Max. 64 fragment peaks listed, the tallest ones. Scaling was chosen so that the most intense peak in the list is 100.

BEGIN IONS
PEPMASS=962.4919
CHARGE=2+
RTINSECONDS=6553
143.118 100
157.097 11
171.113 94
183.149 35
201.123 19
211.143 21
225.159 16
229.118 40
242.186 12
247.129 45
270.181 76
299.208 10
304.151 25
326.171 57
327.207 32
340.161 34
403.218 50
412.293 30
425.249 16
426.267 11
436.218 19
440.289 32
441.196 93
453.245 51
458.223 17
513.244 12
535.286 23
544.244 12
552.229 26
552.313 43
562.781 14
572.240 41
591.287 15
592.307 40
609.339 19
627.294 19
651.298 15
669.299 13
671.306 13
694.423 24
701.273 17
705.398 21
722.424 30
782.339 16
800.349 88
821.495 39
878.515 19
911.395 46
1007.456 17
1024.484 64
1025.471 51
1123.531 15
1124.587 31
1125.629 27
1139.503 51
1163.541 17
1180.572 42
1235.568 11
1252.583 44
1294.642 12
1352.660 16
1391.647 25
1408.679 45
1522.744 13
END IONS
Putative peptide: VEPIDDMPAGNIVGLVGID
ID confidence: 0.99
PTMs: none
Formula: C84H138N20O29S
Explained intensity: 44%
Bond coverage: 9 of 18
Observed mass: 1922.969 Da
Termini: one end was not made by the enzyme
Order not shown by the fragments: V1-E2, I4-M7, P8-N11, V13-G14, I18-D19
Peak identities:
m/z 201.12: a2
m/z 229.12: b2
m/z 247.13: y2
m/z 270.18: int(IVG)
m/z 304.15: y3
m/z 326.17: b3
m/z 340.16: int(PAGN)
m/z 403.22: y4
m/z 441.20: int(PIDD)
m/z 453.25: int(PAGNI)
m/z 552.31: int(PAGNIV)
m/z 572.24: int(PIDDM)
m/z 651.30: b6-H2O
m/z 782.34: b7-H2O
m/z 800.35: b7
m/z 1007.46: b10-H2O
m/z 1139.50: b11
m/z 1235.57: b12-NH3
m/z 1252.58: b12
m/z 1391.65: b14-NH3
m/z 1408.68: b14

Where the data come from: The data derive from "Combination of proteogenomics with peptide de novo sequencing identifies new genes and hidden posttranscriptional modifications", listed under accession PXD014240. Organism: Sordaria macrospora. Recorded for this sample: strain: R19027 (wild type); genotype: wild type; genome: PRJNA391581; material: mycelium; time: 7 days; medium: BMM liquid medium; method: trypsin digestion, pH 8. Proteins were proteolysed with trypsin.